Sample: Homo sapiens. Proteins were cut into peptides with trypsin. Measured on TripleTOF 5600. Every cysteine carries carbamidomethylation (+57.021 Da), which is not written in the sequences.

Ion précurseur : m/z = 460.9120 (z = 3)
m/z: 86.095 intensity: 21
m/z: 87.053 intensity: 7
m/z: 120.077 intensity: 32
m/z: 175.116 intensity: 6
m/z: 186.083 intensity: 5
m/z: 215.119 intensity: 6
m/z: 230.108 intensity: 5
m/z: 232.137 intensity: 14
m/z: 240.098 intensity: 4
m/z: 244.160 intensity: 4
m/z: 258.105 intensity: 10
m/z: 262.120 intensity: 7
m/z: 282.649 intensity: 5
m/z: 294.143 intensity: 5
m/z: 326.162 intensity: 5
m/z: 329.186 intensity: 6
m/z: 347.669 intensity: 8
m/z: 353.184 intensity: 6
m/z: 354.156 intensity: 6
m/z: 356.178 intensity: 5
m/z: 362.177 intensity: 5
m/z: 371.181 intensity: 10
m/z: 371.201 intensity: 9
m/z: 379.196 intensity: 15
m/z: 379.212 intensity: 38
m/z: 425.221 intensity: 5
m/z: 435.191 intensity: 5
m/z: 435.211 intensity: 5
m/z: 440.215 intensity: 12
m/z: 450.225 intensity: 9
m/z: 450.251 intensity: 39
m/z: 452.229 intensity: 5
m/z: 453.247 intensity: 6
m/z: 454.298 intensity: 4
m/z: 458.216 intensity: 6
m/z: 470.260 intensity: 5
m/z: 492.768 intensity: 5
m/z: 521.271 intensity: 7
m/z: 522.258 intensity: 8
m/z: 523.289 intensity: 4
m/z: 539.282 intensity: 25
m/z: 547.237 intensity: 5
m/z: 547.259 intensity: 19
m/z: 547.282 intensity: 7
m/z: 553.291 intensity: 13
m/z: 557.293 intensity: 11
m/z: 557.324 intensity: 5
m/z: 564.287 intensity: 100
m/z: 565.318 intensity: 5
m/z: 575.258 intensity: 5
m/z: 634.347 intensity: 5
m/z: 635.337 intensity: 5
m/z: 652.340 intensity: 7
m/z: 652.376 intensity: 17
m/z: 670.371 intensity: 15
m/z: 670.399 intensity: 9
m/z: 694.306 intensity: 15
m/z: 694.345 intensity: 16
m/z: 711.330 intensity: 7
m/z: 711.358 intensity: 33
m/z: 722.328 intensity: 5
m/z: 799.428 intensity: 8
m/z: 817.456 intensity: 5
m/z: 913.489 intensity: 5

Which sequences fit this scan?
QEIVSLFNAFGR
Confidence: 99%
Runners-up: none

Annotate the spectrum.
y1+ = 175.116; y2+ = 232.137; y3+ = 379.212; y4+ = 450.251; y5+ = 564.287; y5++ = 282.649; y6+ = 711.358; y6++ = 356.178; b2+ = 258.105; b4+ = 470.260; b5+ = 557.293; b6+ = 670.371; b7+ = 817.456; y3-NH3+ = 362.177; y5-NH3+ = 547.259; y6-NH3++ = 347.669; b2-H2O+ = 240.098; b3-H2O+ = 353.184; b5-H2O+ = 539.282; b6-H2O+ = 652.376; b7-H2O+ = 799.428; b8-H2O+ = 913.489; int. FN = 262.120; immonium L/I = 86.095